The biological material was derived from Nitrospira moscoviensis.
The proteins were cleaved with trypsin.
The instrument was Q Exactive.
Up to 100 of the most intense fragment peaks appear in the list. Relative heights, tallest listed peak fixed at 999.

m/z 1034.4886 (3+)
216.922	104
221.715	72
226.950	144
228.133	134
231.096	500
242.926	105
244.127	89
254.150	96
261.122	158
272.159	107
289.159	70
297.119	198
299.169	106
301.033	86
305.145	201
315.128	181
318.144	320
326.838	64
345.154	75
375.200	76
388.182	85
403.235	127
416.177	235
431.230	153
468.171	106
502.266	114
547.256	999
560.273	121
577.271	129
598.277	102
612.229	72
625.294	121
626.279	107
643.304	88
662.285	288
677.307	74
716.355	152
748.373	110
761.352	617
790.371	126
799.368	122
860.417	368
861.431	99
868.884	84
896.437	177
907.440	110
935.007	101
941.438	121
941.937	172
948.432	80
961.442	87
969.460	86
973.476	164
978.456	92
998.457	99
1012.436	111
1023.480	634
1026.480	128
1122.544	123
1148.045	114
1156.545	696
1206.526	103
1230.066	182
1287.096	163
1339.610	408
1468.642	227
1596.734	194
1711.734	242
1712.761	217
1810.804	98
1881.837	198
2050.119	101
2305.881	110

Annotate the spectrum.
ion	m/z
internal LN	228.13
b2	231.10
internal DK	244.13
internal PY	261.12
y2	289.16
internal EGQ-H2O	297.12
internal GQL	299.17
internal EGQ	315.13
internal PYG	318.14
internal LNF	375.20
a4	388.18
b4	416.18
internal PYGI	431.23
internal PYGIA	502.27
y5	547.26
b6-H2O	625.29
b6-NH3	626.28
b6	643.30
y6	662.29
y7	761.35
b7	790.37
y8	860.42
y17++	941.44
y17++ M+1	941.94
y9	1023.48
y19++	1026.48
y10	1122.54
y21-NH3++	1148.05
y21++	1156.55
y22++	1230.07
y23++	1287.10
y12	1339.61
y13	1468.64
y14	1596.73
y15	1711.73
y16	1810.80
y17	1881.84

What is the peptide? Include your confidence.
#1 TEGQLNFPYGIAVDKEGC[+57.0215]VYVVDSGNNR, high, 99%